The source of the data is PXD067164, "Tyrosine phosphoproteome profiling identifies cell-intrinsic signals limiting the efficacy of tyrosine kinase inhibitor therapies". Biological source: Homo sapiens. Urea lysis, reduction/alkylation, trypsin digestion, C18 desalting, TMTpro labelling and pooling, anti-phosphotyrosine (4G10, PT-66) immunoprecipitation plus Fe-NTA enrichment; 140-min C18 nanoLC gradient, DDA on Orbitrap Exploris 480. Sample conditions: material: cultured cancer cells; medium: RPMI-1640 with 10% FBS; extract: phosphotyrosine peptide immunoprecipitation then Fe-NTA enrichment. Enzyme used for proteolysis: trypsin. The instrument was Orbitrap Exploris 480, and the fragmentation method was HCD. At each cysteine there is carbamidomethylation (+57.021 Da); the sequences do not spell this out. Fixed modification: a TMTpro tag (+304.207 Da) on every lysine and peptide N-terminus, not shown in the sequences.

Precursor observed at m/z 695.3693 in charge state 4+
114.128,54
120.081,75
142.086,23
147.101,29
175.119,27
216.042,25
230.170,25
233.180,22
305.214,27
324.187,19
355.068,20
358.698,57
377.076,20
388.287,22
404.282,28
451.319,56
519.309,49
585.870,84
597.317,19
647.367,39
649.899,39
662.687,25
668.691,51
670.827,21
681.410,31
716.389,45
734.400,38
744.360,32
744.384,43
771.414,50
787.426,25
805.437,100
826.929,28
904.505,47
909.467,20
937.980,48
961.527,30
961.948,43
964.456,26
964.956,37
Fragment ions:
451.32: y1+
681.41: y3+
585.87: y5++
649.90: y6++
771.41: y7++
909.47: y9++
937.98: y10++
404.28: b1+
519.31: b2+
647.37: b3+
734.40: b4+
805.44: b5+
904.51: b6+
961.53: b7+
826.93: y8-H2O++
716.39: b4-H2O+
787.43: b5-H2O+
120.08: Imm-F
216.04: Imm-Y(ph)
305.21: tag ion
Suggested sequence: VDQSAVGFEY(+79.97)QGKTEK
Conf.: very strong
Modified residues: phosphorylation on Y10; Formula: C102[13C]21H196N23[15N]6O40P; Monoisotopic mass: 2777.4459 Da; Intensity explained: 59%; Cleavages seen: 12 of 15; Order not shown by the fragments: F8-E9, G12-K13, T14-E15